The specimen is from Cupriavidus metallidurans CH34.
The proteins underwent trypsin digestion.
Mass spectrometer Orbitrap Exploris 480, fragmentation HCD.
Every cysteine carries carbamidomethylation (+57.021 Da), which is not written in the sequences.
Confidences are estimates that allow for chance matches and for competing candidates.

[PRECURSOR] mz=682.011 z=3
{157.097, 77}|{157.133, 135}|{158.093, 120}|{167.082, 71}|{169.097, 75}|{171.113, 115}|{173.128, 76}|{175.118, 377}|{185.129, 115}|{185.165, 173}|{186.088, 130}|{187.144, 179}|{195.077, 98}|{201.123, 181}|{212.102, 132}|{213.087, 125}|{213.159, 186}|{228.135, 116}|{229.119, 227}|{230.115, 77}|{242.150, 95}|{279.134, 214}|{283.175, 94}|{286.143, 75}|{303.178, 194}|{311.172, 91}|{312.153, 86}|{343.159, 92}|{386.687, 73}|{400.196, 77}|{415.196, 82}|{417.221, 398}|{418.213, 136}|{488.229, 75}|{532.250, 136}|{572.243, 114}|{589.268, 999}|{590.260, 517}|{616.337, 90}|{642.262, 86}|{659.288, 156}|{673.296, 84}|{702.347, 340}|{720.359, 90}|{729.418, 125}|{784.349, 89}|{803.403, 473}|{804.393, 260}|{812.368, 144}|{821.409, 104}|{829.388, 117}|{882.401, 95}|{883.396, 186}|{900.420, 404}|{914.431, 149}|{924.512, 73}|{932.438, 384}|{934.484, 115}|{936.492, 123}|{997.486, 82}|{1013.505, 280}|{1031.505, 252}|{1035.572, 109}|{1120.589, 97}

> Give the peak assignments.
y1 +R	175.118
y3 +GA	303.178
y4 +N	417.221
y5 +D	532.250
y6 +G	589.268
y7 +L	702.347
y8 +T	803.403
y9 +E	932.438
y10 +V	1031.505
b2 +VG	157.097
b3 +A	228.135
b4 +D	343.159
b7 +AMN	659.288
b9 +LG	829.388
b10 +A	900.420
b11 +I	1013.505
y1-NH3	158.093
y4-NH3	400.196
y6-NH3	572.243
y9-H2O	914.431
b7-NH3	642.262
b9-NH3	812.368
b10-H2O	882.401
b10-NH3	883.396
int(AI-CO)	157.133
int(LG)	171.113
int(AI)	185.129
int(IV-CO)	185.165
int(VE-CO)	201.123
int(IV)	213.159
int(VE)	229.119
int(LGA)	242.150

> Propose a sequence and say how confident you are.
VGADAMNLGAIVETLGDNGAR (99%)

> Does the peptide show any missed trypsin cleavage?
Missed cleavages: none.

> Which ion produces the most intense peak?
You are looking at y6 at m/z 589.268, which corresponds to the last 6 residues (GDNGAR), charge 1+.